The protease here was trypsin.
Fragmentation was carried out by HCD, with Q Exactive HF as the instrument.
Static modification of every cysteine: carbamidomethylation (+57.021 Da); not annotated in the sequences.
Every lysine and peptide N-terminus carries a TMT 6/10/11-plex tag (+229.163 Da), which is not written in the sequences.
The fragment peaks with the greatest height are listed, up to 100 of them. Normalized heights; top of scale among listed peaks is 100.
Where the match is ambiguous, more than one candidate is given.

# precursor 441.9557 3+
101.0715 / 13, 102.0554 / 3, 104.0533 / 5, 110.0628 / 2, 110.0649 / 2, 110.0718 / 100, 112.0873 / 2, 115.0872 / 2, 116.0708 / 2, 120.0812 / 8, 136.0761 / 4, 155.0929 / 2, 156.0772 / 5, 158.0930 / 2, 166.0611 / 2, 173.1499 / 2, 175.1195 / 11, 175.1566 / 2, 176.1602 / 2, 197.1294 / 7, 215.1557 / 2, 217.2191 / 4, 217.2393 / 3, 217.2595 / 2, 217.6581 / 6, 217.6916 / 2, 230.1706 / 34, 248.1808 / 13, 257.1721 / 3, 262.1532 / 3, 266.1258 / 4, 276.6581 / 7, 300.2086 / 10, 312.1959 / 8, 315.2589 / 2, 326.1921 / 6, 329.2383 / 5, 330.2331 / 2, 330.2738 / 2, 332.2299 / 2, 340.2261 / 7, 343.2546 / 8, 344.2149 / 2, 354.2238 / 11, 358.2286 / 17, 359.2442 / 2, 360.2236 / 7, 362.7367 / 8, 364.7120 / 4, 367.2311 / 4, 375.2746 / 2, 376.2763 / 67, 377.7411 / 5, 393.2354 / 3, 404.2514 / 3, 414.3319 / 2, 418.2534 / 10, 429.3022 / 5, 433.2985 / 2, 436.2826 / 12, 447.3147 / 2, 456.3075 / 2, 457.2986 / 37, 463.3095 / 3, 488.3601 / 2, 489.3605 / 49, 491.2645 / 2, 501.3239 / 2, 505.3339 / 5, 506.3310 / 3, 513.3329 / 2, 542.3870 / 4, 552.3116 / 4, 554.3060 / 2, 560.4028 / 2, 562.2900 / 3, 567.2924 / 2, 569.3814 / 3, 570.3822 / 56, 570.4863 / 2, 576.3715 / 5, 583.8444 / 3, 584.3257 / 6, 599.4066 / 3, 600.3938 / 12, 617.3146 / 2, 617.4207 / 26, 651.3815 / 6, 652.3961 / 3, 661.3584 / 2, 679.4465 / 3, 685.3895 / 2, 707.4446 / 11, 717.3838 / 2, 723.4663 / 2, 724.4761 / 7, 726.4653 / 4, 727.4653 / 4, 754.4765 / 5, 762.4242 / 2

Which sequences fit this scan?
#1 QVLHQLK (0.99)

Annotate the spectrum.
imm Q 101.0715, imm H 110.0718, intact tag 230.1706, internal-HQ 266.1258, a1 330.2331, b4²⁺ 354.2238, b1 358.2286, y1 376.2763, y4²⁺ 377.7411, b5²⁺ 418.2534, a2 429.3022, parent-NH3³⁺ 436.2826, b2 457.2986, y2 489.3605, a3 542.3870, b3 570.3822, y3-H2O 599.4066, y3-NH3 600.3938, y3 617.4207, a4 679.4465, b4 707.4446, y4 754.4765

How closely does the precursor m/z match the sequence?
Calculated m/z: 441.9553; error: +1.0 ppm.